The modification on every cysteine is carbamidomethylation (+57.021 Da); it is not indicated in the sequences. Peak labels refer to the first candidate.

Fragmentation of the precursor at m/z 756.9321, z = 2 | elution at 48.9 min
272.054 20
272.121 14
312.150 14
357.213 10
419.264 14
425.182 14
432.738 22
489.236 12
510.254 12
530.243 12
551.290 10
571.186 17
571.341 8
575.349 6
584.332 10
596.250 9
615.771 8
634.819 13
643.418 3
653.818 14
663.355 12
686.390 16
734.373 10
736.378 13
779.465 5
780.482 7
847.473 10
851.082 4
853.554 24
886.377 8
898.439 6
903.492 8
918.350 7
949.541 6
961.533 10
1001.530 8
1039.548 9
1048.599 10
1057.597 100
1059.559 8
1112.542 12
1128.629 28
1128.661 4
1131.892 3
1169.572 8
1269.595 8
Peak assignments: {"663.355": "y7", "734.373": "y8", "847.473": "y9", "1057.597": "y11", "1128.629": "y12", "779.465": "b8"}
Plausible peptides:
1. AALEAPILAMGIGSAK: 90%
PTMs: none
Molecular formula: C67H117N17O20S
Calculated monoisotopic mass: 1511.8382 Da
Precursor mass error: +7.6 ppm
Intensity explained: 28%
Bond coverage: 5 of 15
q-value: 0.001
From protein: Probable lipid II flippase MurJ (mviN, A0A0H3C4E4)
Organism: Caulobacter vibrioides
Neutral mass: 1511.850 Da

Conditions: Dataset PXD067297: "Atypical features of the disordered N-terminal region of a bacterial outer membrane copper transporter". This one is from Caulobacter vibrioides NA1000. Conditions of this sample: strain: NA1000; medium: PYE. The protease used was trypsin. Instrument: timsTOF Pro.